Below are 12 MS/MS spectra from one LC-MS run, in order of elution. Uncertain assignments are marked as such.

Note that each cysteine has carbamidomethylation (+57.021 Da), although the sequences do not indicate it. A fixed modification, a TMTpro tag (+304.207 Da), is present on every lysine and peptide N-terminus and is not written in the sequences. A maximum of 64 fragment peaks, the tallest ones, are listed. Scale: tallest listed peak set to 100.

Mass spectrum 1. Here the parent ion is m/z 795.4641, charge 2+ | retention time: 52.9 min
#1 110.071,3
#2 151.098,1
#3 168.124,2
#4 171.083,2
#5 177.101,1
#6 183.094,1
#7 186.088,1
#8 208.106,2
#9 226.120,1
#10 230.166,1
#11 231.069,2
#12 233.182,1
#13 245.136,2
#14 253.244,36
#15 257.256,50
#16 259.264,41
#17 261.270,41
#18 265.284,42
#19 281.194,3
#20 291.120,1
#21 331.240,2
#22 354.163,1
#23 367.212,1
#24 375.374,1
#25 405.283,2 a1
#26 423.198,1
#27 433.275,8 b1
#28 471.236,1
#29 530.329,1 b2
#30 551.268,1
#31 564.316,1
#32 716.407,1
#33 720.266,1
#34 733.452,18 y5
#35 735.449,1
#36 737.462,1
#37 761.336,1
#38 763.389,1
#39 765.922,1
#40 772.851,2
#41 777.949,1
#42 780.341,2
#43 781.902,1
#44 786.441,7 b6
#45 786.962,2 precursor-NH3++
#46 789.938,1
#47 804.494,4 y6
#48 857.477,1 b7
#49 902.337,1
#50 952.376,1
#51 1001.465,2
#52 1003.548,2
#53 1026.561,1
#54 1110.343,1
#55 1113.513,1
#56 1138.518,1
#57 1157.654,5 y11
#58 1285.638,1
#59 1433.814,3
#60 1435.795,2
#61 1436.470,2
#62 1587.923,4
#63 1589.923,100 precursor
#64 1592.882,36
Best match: QPGGAAAPAGGK
P(correct): 90%

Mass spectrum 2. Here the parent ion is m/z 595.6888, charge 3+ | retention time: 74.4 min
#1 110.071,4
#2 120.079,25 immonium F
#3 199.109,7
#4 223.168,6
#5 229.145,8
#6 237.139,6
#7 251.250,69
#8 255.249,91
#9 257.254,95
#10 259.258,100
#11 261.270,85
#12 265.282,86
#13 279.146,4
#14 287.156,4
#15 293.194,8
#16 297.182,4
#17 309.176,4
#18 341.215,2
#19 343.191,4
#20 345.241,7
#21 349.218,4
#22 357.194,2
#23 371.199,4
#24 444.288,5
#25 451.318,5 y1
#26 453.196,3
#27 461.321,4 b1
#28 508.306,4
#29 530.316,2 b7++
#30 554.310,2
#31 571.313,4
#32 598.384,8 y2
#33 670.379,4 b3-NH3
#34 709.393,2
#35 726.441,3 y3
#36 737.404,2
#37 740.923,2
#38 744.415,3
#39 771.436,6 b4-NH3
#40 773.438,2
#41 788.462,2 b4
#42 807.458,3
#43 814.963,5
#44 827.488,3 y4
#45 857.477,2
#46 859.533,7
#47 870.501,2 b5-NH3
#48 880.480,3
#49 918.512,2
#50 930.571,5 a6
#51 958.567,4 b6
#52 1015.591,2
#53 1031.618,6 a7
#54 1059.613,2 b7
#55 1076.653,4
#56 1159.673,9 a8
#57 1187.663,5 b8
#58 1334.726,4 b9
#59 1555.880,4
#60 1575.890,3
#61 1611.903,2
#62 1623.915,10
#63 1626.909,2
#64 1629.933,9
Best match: RPETVATQFK
P(correct): 90%

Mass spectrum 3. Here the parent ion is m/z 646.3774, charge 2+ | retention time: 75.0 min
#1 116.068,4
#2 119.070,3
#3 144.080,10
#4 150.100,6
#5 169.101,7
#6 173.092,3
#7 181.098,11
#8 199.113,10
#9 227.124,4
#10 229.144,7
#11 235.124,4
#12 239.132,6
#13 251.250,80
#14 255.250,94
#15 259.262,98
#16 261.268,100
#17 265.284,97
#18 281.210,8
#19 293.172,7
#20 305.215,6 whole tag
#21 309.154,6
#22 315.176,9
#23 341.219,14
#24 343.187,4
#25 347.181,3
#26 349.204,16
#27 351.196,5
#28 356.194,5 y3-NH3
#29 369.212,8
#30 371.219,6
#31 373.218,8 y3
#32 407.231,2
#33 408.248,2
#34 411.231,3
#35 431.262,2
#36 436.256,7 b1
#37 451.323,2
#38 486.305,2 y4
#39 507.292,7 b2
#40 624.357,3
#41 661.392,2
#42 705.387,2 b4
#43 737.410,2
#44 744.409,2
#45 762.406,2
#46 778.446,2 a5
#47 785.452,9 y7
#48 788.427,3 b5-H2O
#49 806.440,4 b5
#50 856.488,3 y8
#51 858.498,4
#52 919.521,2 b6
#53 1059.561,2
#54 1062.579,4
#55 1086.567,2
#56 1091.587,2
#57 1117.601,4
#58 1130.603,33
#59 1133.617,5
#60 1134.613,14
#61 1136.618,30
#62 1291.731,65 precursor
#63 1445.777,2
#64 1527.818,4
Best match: MAPTTIPTR
P(correct): 90%

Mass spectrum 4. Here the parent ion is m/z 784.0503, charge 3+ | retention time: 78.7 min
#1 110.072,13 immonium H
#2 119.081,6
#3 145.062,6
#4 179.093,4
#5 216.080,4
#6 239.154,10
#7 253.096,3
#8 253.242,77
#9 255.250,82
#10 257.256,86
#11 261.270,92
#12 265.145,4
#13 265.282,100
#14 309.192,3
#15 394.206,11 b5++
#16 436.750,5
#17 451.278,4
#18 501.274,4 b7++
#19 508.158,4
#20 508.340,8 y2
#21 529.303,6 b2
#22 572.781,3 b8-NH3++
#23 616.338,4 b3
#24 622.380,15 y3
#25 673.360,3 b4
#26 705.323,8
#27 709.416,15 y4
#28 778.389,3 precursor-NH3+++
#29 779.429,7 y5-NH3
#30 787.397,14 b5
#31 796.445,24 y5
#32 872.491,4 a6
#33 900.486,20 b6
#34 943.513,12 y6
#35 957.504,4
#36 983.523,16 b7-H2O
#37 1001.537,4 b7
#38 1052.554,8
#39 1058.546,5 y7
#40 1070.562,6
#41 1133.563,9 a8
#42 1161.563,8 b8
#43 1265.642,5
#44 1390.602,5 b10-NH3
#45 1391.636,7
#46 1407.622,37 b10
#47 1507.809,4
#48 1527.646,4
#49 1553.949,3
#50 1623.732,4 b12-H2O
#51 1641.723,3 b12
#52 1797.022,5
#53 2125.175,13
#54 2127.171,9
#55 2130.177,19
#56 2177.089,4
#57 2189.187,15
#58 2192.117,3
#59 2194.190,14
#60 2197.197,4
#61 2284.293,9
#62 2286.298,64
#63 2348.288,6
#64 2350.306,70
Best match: SHSGNITCMDFSSNGK
P(correct): 99%

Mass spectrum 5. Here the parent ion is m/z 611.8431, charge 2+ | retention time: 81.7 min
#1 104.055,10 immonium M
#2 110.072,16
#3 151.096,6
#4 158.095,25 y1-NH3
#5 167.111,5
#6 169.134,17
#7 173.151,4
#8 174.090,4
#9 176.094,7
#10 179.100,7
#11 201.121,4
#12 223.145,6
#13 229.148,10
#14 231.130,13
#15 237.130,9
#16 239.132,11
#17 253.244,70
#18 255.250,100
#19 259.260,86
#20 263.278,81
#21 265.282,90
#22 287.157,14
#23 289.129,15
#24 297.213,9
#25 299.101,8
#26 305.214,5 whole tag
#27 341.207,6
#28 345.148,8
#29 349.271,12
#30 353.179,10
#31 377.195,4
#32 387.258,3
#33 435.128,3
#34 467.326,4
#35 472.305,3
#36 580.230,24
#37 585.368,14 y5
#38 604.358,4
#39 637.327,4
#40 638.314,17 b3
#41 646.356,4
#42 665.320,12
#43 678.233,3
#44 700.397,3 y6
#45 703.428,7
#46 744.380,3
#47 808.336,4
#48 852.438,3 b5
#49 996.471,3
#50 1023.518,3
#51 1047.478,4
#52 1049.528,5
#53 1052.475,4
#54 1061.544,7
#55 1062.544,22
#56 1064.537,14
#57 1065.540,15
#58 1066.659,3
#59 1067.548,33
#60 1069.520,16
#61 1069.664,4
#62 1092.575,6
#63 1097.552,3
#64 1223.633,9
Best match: MSDLTPVR
P(correct): 90%

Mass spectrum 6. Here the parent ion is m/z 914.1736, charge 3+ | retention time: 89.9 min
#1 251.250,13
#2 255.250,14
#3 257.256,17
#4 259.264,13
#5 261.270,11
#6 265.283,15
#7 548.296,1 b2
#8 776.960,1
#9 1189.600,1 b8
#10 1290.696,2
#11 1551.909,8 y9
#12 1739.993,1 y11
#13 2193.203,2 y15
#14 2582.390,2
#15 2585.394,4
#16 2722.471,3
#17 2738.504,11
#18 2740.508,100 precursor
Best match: ENPQLDTSPPCLGGSKK
P(correct): 60%

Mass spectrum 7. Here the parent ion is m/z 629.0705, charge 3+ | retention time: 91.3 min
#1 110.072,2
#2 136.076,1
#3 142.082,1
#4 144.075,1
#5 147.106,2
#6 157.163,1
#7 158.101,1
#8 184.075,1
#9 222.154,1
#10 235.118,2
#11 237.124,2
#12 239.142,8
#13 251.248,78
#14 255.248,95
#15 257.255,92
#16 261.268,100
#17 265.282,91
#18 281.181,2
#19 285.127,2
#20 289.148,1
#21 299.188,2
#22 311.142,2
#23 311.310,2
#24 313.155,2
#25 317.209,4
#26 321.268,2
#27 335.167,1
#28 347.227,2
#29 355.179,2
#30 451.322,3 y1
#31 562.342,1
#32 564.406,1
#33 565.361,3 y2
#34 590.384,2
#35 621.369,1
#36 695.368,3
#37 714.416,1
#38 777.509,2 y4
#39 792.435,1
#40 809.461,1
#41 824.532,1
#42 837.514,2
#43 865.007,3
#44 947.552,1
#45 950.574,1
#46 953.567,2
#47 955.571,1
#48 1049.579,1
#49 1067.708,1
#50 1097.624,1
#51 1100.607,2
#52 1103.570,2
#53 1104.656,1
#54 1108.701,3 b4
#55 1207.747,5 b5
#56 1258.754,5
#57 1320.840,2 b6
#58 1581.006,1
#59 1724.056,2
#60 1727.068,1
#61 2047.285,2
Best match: LKEEVINK
P(correct): 90%

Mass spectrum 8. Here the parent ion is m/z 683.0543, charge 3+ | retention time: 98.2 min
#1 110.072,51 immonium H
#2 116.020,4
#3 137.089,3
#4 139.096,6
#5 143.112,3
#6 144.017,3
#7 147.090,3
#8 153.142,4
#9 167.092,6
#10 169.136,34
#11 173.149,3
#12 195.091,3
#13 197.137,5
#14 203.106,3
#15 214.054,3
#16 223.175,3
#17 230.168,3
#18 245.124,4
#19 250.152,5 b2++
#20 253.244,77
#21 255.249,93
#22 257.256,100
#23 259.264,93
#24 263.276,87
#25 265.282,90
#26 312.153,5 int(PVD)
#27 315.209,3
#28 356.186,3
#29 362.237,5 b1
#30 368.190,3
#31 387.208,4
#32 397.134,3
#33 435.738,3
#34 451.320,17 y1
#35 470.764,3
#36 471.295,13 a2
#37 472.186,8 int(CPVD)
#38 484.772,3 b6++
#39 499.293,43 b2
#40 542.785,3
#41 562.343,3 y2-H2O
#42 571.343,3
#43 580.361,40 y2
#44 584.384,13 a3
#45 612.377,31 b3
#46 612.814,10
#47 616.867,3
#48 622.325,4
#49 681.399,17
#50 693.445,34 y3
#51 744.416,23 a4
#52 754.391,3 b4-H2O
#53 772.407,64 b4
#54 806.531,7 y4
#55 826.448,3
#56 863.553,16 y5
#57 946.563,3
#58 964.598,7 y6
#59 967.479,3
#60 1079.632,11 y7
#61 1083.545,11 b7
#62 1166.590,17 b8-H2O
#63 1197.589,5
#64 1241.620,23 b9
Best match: GHLCPVDTGLIEK
P(correct): 99%

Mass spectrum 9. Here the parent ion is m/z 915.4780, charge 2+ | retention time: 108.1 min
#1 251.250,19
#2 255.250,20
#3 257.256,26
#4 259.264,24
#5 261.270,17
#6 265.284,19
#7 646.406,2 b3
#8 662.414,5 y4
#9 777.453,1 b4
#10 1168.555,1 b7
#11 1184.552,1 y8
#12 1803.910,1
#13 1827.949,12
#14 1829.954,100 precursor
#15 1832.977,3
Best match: ILDMCCAPGGK
P(correct): 90%

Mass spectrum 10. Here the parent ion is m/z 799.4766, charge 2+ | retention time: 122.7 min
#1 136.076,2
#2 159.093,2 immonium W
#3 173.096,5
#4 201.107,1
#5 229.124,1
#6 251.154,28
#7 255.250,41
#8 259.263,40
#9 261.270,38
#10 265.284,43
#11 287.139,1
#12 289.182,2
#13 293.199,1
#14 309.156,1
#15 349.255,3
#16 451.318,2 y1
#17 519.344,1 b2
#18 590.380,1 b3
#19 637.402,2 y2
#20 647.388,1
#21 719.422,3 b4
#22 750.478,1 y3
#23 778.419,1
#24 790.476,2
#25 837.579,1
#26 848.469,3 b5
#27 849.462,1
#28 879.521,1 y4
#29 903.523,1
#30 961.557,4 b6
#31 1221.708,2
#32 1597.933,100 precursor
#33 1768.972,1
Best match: LTAEELWK
P(correct): 90%

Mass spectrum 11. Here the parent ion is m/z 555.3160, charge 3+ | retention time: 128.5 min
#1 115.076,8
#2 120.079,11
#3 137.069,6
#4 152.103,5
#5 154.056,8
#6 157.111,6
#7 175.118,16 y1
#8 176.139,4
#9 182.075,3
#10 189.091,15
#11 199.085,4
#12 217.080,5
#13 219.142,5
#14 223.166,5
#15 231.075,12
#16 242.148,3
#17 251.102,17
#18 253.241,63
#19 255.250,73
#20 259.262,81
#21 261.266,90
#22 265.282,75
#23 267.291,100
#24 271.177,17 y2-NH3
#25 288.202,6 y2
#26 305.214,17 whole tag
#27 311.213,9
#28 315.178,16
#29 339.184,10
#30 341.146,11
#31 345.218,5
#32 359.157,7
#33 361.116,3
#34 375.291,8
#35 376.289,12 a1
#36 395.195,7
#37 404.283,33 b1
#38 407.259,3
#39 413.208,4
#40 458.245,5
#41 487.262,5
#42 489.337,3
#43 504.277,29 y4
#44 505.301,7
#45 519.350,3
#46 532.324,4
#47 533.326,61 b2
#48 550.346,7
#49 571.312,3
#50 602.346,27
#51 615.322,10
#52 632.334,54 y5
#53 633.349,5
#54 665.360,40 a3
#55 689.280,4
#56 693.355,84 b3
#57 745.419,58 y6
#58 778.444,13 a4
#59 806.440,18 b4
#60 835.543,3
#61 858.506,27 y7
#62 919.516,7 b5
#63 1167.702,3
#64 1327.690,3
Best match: VECILLQSEIR
P(correct): 99%

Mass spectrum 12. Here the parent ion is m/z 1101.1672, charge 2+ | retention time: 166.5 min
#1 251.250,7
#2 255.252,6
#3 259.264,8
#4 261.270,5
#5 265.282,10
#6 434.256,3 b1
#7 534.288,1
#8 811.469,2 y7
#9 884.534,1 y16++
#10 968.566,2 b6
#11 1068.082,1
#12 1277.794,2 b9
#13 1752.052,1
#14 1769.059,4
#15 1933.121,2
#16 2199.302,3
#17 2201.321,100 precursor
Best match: EPPVLQPLVLPPELSIR
P(correct): 90%

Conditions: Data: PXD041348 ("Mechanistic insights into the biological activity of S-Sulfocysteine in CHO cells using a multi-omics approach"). Sample: Cricetulus griseus. Recorded for this sample: run type: fraction series; strain: CHO-K1 GS; material: cells; extract: tryptic peptides, high pH reversed-phase fraction; fraction: fraction 3. Protein cleavage by trypsin. Instrument for these spectra: timsTOF Pro.